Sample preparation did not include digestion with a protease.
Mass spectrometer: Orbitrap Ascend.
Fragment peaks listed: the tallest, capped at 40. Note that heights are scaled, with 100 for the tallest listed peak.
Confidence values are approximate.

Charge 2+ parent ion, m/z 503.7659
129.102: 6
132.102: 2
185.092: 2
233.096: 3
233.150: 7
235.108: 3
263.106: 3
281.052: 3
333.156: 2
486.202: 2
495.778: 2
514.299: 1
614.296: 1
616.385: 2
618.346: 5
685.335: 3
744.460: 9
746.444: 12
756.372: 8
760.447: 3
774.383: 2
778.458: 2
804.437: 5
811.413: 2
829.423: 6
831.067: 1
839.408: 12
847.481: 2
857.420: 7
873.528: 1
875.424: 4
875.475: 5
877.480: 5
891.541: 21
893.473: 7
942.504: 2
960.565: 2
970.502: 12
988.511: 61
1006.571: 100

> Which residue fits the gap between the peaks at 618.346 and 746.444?
Subtraction gives 128.098, which matches the residue mass of lysine (K) (128.095).

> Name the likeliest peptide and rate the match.
EMKDKAATL (99%)

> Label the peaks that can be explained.
746.444 = y7, 756.372 = b7-H2O, 857.420 = b8-H2O, 233.150 = y2, 877.480 = y8, 618.346 = y6, 875.424 = b8, 685.335 = b6-H2O, 233.096 = a2, 774.383 = b7, 486.202 = b4-H2O, 132.102 = y1, 614.296 = b5-H2O

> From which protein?
Alpha- and gamma-adaptin-binding protein p34 (AAGAB, Q6PD74), residues 271 to 279.

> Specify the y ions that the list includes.
y1, y2, y6, y7 and y8.

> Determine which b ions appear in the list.
b7 and b8.